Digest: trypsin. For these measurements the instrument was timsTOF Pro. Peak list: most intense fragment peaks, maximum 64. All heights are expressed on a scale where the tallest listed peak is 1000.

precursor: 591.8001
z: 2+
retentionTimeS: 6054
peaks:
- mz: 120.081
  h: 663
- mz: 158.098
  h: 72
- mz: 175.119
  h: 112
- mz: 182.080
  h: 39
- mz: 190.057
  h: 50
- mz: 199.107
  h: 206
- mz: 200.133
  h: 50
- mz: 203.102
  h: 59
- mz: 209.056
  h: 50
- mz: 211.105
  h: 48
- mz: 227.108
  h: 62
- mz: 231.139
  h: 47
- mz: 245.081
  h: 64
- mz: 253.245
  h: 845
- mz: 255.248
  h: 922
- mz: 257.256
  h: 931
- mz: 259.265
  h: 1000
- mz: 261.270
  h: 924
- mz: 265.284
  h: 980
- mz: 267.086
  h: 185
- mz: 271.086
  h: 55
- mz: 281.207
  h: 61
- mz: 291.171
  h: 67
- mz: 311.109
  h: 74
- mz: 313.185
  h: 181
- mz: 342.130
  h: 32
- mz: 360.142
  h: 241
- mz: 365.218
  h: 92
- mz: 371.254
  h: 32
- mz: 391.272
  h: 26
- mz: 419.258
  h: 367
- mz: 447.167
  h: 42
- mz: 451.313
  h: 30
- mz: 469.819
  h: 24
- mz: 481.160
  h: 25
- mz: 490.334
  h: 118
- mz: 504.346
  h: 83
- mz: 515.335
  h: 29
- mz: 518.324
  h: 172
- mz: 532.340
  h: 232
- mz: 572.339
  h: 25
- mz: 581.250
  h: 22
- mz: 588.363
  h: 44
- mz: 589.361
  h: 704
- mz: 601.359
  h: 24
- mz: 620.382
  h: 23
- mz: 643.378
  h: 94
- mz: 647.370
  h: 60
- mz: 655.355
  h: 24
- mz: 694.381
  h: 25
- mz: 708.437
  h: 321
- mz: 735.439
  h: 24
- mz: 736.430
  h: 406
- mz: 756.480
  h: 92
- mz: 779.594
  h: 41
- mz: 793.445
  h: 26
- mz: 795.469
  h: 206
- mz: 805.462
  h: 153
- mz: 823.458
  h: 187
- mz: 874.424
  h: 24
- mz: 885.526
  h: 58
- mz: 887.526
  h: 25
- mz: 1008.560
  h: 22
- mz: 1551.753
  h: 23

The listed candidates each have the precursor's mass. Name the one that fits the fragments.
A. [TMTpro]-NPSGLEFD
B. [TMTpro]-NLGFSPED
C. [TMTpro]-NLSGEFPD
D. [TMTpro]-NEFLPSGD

Answer: B
How many b and y ions match? 1 for A, 7 for B, 2 for C and 1 for D.

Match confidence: secure, 98%
Fragment ions: F immonium (120.081); y2-H2O (245.081); y3-H2O (342.130); y3 (360.142); b1 (419.258); y4 (447.167); a2 (504.346); b2 (532.340); b3-NH3 (572.339); b3 (589.361); a4 (708.437); b4 (736.430); a5 (795.469); b5-H2O (805.462); b5 (823.458)